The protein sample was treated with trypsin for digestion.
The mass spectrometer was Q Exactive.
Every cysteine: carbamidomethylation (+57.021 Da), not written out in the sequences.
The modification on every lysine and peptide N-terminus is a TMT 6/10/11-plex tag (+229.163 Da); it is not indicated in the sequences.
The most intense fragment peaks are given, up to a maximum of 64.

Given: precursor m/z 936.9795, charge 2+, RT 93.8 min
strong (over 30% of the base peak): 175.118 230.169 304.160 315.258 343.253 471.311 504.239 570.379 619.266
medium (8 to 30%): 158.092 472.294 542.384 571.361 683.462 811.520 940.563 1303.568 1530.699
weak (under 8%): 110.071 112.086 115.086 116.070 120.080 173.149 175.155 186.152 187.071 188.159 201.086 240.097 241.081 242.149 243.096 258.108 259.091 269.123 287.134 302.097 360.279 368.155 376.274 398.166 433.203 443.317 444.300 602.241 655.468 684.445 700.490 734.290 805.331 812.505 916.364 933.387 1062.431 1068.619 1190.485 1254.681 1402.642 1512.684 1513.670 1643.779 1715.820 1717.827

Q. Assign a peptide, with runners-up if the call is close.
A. IQVLQQ(+0.98)QADDAEER, probability 98%

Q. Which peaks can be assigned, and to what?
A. 112.086 immonium R-NH3, 158.092 y1-NH3, 175.118 y1, 187.071 int(AD), 201.086 int(AE), 230.169 whole tag, 241.081 int(EE-H2O), 242.149 int(LQ), 258.108 int(QQ(+0.98)), 259.091 int(EE), 287.134 y2-NH3, 302.097 int(ADD), 304.160 y2, 315.258 a1, 343.253 b1, 433.203 y3, 443.317 a2, 471.311 b2, 504.239 y4, 542.384 a3, 570.379 b3, 602.241 y5-NH3, 619.266 y5, 655.468 a4, 683.462 b4, 734.290 y6, 805.331 y7, 811.520 b5, 916.364 y8-NH3, 933.387 y8, 940.563 b6, 1062.431 y9, 1068.619 b7, 1190.485 y10, 1254.681 b9, 1303.568 y11, 1402.642 y12, 1512.684 y13-H2O, 1513.670 y13-NH3, 1530.699 y13

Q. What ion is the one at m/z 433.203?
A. The m/z 433.203 peak is y3, meaning the last 3 residues (EER), charge 1+.